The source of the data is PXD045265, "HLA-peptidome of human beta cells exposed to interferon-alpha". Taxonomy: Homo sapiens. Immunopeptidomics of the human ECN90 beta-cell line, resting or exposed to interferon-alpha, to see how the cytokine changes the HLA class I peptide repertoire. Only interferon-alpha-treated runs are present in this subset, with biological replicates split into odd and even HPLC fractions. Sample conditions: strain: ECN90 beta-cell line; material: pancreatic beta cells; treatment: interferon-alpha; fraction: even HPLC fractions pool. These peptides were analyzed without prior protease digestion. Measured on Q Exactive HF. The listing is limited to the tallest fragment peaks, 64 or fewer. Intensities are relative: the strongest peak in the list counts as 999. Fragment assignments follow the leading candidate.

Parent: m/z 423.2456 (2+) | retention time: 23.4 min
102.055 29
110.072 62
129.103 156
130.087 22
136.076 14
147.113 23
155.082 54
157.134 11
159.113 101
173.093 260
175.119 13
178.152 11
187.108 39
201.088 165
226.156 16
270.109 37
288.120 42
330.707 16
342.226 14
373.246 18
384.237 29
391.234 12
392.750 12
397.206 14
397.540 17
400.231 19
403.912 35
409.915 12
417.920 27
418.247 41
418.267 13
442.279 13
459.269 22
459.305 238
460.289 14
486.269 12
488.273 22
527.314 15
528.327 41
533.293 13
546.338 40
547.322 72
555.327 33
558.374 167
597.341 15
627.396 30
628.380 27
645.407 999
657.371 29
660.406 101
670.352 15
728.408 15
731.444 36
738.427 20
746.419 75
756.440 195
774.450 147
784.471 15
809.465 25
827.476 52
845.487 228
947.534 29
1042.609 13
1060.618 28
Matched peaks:
m/z 459.305: y(4)
m/z 558.374: y(5) +V
m/z 645.407: y(6) +S
m/z 774.450: y(7) +E
m/z 201.088: b(2) +AE
m/z 288.120: b(3) +S
m/z 728.408: b(7)
m/z 442.279: y(4)-NH3
m/z 627.396: y(6)-H2O
m/z 628.380: y(6)-NH3
m/z 756.440: y(7)-H2O
m/z 270.109: b(3)-H2O
m/z 173.093: a(2)
m/z 845.487: parent
m/z 159.113: internal SV-CO
m/z 187.108: internal SV
m/z 342.226: internal GRK
m/z 400.231: internal SVGR
m/z 102.055: imm. E
What it could be:
  AESVGRKV [firm]
Elemental formula: C35H64N12O12
Precursor mass error: -0.0 ppm
Matched intensity: 67%
Observed mass: 844.477 Da